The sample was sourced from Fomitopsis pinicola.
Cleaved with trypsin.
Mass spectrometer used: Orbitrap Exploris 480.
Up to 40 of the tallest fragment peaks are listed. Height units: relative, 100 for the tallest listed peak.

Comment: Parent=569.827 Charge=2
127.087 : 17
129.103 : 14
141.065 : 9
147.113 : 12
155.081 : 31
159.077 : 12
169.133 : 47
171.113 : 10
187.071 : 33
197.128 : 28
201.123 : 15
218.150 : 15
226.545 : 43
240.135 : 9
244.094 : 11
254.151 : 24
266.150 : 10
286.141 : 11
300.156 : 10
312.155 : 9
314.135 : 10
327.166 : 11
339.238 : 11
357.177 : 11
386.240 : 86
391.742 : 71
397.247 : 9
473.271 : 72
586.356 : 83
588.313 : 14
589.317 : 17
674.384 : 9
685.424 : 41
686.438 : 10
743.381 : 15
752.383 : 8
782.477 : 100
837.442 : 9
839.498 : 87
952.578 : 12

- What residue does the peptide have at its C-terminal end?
  Lysine (K).

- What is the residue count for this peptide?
  12 residues in total.

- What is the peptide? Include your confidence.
  ADLGPVISPAAK
Conf.: firm

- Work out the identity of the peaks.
  y_1 147.113, y_2 218.150, y_4 386.240, y_5 473.271, y_6 586.356, y_7 685.424, y_8 782.477, y_8 2+ 391.742, y_9 839.498, y_10 952.578, b_2 187.071, b_3 300.156, b_4 357.177, y_1-H2O 129.103, y_2-NH3 201.123, a_2 159.077, internal GP-CO 127.087, internal GP 155.081, internal PV-CO 169.133, internal LG 171.113, internal PV 197.128, internal PAA 240.135, internal GPV 254.151, internal DLG 286.141, internal SPAA 327.166, internal PVIS 397.247

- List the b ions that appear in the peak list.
  b2, b3 and b4.

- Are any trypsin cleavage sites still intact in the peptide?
  Count: 0.

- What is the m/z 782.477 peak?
  The ion at m/z 782.477 is y_8, corresponding to the last 8 residues (PVISPAAK), charge 1+.

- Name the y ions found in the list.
  y1, y2, y4, y5, y6, y7, y8, y9 and y10.